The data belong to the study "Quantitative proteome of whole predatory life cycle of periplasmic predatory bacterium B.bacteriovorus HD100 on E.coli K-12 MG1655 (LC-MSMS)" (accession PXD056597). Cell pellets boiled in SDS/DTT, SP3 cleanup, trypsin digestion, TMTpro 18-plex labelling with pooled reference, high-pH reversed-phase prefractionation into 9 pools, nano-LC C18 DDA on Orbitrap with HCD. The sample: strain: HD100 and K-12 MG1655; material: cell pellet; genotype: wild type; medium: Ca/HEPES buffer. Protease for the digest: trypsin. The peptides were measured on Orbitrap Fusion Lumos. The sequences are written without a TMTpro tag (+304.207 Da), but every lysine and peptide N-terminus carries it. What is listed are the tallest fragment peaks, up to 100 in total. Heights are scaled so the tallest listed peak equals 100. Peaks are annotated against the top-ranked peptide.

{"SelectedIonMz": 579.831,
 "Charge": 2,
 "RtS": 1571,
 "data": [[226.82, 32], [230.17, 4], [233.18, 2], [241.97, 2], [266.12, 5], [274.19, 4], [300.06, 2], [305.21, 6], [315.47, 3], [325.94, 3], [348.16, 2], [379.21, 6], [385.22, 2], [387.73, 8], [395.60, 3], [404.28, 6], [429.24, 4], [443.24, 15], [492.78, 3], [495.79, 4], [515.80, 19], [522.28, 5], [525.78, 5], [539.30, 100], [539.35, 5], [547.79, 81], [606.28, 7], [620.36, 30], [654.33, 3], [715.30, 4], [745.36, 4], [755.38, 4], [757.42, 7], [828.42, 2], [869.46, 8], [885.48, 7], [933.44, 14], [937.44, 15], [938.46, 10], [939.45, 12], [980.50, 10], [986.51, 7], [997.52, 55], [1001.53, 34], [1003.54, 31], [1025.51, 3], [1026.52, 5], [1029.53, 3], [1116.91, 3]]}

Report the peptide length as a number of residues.
7 residues long.

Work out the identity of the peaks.
274.19 -> y2 | 305.21 -> cleaved tag | 379.21 -> b4^2 | 385.22 -> y3-NH3 | 404.28 -> b1 | 443.24 -> b5^2 | 492.78 -> b6^2 | 522.28 -> y4-NH3 | 539.30 -> y4 | 620.36 -> b3 | 654.33 -> y5 | 755.38 -> y6 | 757.42 -> b4 | 885.48 -> b5

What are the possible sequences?
VTDHQVR
Match confidence: confident, 99%

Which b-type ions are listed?
b1, b3, b4, b5 and b6.

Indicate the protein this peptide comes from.
nitrite reductase (cytochrome; ammonia-forming) (nrfA, Q6MJF3), residues 330 to 336.

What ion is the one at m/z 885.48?
The ion b5 accounts for m/z 885.48: the first 5 residues (VTDHQ), charge 1+.

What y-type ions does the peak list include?
y2, y4, y5 and y6.